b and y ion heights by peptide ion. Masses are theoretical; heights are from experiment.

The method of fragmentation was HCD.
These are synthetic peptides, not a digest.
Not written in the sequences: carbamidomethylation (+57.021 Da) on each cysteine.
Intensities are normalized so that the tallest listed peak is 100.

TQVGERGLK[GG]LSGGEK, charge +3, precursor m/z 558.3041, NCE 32
m/z 1002.558 height 1 ann y9
m/z 786.429 height 5 ann y14++
m/z 722.399 height 100 ann y13++
m/z 672.865 height 54 ann y12++
m/z 644.354 height 4 ann y11++
m/z 590.314 height 8 ann y6
m/z 579.833 height 4 ann y10++
m/z 477.230 height 9 ann y5
m/z 390.198 height 5 ann y4
m/z 333.177 height 2 ann y3
m/z 329.182 height 2 ann b3
m/z 276.155 height 3 ann y2
m/z 230.114 height 30 ann b2
m/z 147.113 height 7 ann y1

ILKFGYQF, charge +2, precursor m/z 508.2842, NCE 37
m/z 902.477 height 34 ann y7
m/z 850.482 height 4 ann b7
m/z 789.393 height 87 ann y6
m/z 722.424 height 14 ann b6
m/z 661.298 height 10 ann y5
m/z 559.360 height 9 ann b5
m/z 502.339 height 10 ann b4
m/z 457.208 height 3 ann y3
m/z 294.145 height 20 ann y2
m/z 227.175 height 26 ann b2
m/z 166.086 height 100 ann y1

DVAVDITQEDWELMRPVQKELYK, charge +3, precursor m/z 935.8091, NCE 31
m/z 1963.995 height 1 ann y15
m/z 1719.925 height 1 ann y13
m/z 1533.846 height 3 ann y12
m/z 1404.803 height 4 ann y11
m/z 1296.162 height 7 ann y21++
m/z 1291.719 height 3 ann y10
m/z 1260.644 height 9 ann y20++
m/z 1211.110 height 31 ann y19++
m/z 1160.679 height 4 ann y9
m/z 1153.596 height 12 ann y18++
m/z 1097.054 height 28 ann y17++
m/z 1046.530 height 11 ann y16++
m/z 1004.578 height 7 ann y8
m/z 999.485 height 1 ann b17++
m/z 982.501 height 10 ann y15++
m/z 917.980 height 9 ann y14++
m/z 860.466 height 17 ann y13++
m/z 808.456 height 3 ann y6
m/z 767.427 height 2 ann y12++
m/z 702.905 height 3 ann y11++
m/z 680.398 height 4 ann y5
m/z 613.319 height 3 ann b6
m/z 580.843 height 1 ann y9++
m/z 552.303 height 8 ann y4
m/z 500.235 height 9 ann b5
m/z 423.260 height 9 ann y3
m/z 385.208 height 11 ann b4
m/z 310.176 height 10 ann y2
m/z 286.140 height 100 ann b3
m/z 215.103 height 65 ann b2
m/z 147.113 height 6 ann y1

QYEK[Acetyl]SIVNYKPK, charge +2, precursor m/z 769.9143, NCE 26
m/z 1295.663 height 4 ann b10
m/z 1247.699 height 46 ann y10
m/z 1167.568 height 4 ann b9
m/z 1118.657 height 36 ann y9
m/z 1004.505 height 4 ann b8
m/z 948.551 height 85 ann y8
m/z 890.462 height 4 ann b7
m/z 861.519 height 26 ann y7
m/z 748.435 height 44 ann y6
m/z 705.885 height 18 ann y11++
m/z 696.862 height 3 ann b11++
m/z 649.367 height 39 ann y5
m/z 624.353 height 22 ann y10++
m/z 591.277 height 8 ann b4
m/z 559.832 height 12 ann y9++
m/z 535.324 height 9 ann y4
m/z 421.172 height 21 ann b3
m/z 372.261 height 26 ann y3
m/z 292.129 height 20 ann b2
m/z 244.166 height 100 ann y2
m/z 147.113 height 3 ann y1

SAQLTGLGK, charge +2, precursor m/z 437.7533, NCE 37
m/z 716.430 height 6 ann y7
m/z 588.372 height 35 ann y6
m/z 475.287 height 66 ann y5
m/z 400.219 height 6 ann b4
m/z 374.240 height 60 ann y4
m/z 317.218 height 26 ann y3
m/z 287.135 height 14 ann b3
m/z 238.147 height 5 ann y5++
m/z 204.134 height 100 ann y2
m/z 159.076 height 58 ann b2
m/z 147.113 height 18 ann y1

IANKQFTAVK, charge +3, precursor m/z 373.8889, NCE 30
m/z 821.488 height 7 ann y7
m/z 693.393 height 46 ann y6
m/z 565.334 height 60 ann y5
m/z 555.325 height 5 ann b5
m/z 503.788 height 3 ann y9++
m/z 468.269 height 8 ann y8++
m/z 427.266 height 16 ann b4
m/z 418.266 height 73 ann y4
m/z 411.248 height 12 ann y7++
m/z 317.218 height 50 ann y3
m/z 299.171 height 2 ann b3
m/z 283.171 height 4 ann y5++
m/z 278.166 height 3 ann b5++
m/z 246.181 height 51 ann y2
m/z 214.137 height 4 ann b4++
m/z 185.128 height 46 ann b2
m/z 147.113 height 100 ann y1

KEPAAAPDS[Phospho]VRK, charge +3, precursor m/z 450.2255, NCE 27
m/z 994.472 height 1 ann y9
m/z 923.435 height 3 ann y8
m/z 852.398 height 3 ann y7
m/z 781.360 height 25 ann y6
m/z 665.362 height 2 ann b7
m/z 601.782 height 4 ann b11++
m/z 568.309 height 38 ann b6
m/z 546.266 height 28 ann y10++
m/z 497.272 height 100 ann b5
m/z 462.221 height 2 ann y8++
m/z 426.702 height 3 ann y7++
m/z 426.235 height 9 ann b4
m/z 402.282 height 3 ann y3
m/z 391.184 height 32 ann y6++
m/z 342.657 height 1 ann y5++
m/z 333.184 height 2 ann b7++
m/z 303.214 height 3 ann y2
m/z 284.658 height 2 ann b6++
m/z 258.145 height 8 ann b2
m/z 249.140 height 2 ann b5++
m/z 201.645 height 1 ann y3++
m/z 147.113 height 3 ann y1

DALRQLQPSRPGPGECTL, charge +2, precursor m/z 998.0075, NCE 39
m/z 1411.700 height 9 ann y13
m/z 1298.616 height 13 ann y12
m/z 1170.557 height 82 ann y11
m/z 1009.543 height 11 ann b9
m/z 940.494 height 100 ann y17++
m/z 932.460 height 12 ann b17++
m/z 848.433 height 14 ann y15++
m/z 830.371 height 88 ann y8
m/z 825.458 height 79 ann b7
m/z 801.921 height 9 ann b15++
m/z 733.319 height 11 ann y7
m/z 697.399 height 20 ann b6
m/z 676.297 height 46 ann y6
m/z 584.315 height 17 ann b5
m/z 583.325 height 10 ann b10++
m/z 456.257 height 56 ann b4
m/z 393.180 height 14 ann y3
m/z 300.155 height 33 ann b3
m/z 233.150 height 8 ann y2
m/z 187.071 height 39 ann b2

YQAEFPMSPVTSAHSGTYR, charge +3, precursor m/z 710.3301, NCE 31
m/z 1490.706 height 8 ann y14
m/z 1393.653 height 8 ann y13
m/z 1262.612 height 25 ann y12
m/z 1175.580 height 84 ann y11
m/z 1078.528 height 8 ann y10
m/z 979.459 height 30 ann y9
m/z 919.431 height 10 ann y17++
m/z 878.411 height 24 ann y8
m/z 819.391 height 37 ann y15++
m/z 791.379 height 12 ann y7
m/z 745.856 height 100 ann y14++
m/z 736.330 height 2 ann b6
m/z 720.342 height 20 ann y6
m/z 697.330 height 13 ann y13++
m/z 639.277 height 6 ann b5
m/z 631.810 height 44 ann y12++
m/z 588.294 height 41 ann y11++
m/z 583.283 height 18 ann y5
m/z 496.251 height 7 ann y4
m/z 492.209 height 11 ann b4
m/z 490.233 height 8 ann y9++
m/z 363.166 height 28 ann b3
m/z 360.675 height 2 ann y6++
m/z 292.129 height 92 ann b2
m/z 175.119 height 10 ann y1

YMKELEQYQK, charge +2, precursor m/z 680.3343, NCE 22
m/z 1213.556 height 16 ann b9
m/z 1196.598 height 1 ann y9
m/z 1085.497 height 9 ann b8
m/z 1065.557 height 31 ann y8
m/z 937.463 height 44 ann y7
m/z 922.434 height 9 ann b7
m/z 808.420 height 24 ann y6
m/z 794.375 height 20 ann b6
m/z 695.336 height 25 ann y5
m/z 665.333 height 14 ann b5
m/z 607.282 height 5 ann b9++
m/z 598.803 height 26 ann y9++
m/z 566.293 height 23 ann y4
m/z 552.249 height 18 ann b4
m/z 533.282 height 100 ann y8++
m/z 438.235 height 11 ann y3
m/z 423.206 height 9 ann b3
m/z 295.111 height 14 ann b2
m/z 275.171 height 7 ann y2
m/z 147.113 height 13 ann y1